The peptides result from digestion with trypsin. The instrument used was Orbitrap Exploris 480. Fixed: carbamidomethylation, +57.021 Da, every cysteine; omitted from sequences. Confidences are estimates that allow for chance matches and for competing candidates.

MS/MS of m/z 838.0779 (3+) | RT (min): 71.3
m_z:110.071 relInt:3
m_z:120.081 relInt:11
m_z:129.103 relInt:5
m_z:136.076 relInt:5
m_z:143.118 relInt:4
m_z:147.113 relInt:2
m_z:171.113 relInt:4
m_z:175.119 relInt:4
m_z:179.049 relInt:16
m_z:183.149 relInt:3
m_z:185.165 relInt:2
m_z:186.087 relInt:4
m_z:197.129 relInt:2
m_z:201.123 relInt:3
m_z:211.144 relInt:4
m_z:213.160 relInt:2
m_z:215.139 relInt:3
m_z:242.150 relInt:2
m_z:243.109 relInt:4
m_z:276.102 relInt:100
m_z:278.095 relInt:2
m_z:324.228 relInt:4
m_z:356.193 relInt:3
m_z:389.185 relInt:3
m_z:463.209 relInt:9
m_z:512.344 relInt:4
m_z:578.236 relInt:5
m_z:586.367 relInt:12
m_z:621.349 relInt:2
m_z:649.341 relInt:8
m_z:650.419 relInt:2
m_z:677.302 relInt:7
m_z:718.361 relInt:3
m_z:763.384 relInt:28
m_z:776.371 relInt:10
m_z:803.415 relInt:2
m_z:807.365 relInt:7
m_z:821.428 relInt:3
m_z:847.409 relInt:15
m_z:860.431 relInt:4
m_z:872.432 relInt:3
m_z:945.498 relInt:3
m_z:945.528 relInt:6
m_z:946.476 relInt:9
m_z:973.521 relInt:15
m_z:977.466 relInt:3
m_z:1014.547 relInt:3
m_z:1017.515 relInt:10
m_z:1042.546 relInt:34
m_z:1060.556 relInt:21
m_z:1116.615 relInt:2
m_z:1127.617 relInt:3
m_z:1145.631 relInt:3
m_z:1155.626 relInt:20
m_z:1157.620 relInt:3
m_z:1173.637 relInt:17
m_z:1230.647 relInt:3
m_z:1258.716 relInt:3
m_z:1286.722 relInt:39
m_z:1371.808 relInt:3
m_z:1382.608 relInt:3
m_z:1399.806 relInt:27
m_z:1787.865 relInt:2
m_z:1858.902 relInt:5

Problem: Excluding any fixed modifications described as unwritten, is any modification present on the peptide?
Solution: No modifications to list.

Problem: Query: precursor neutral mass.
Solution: From (m/z − 1.00728) × 3 we get 2511.212 Da.

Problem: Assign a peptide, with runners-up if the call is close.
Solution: NAGLAYTTFEEQGLAVAVVDAGCR
Match probability: 99%

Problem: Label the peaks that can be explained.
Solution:
m/z 120.08: immonium F
m/z 136.08: immonium Y
m/z 175.12: y1
m/z 186.09: b2
m/z 243.11: b3
m/z 356.19: b4
m/z 463.21: y4
m/z 578.24: y5
m/z 649.34: y13-H2O++
m/z 677.30: y6
m/z 776.37: y7
m/z 847.41: y8
m/z 946.48: y9
m/z 1017.52: y10

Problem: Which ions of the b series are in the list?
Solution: b2, b3 and b4.

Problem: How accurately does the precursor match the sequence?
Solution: From the calculated m/z, 838.0761, an error of +2.2 ppm follows.

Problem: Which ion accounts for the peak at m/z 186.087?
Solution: The peak at m/z 186.087 is assigned to b2, which represents the first 2 residues (NA), charge 1+.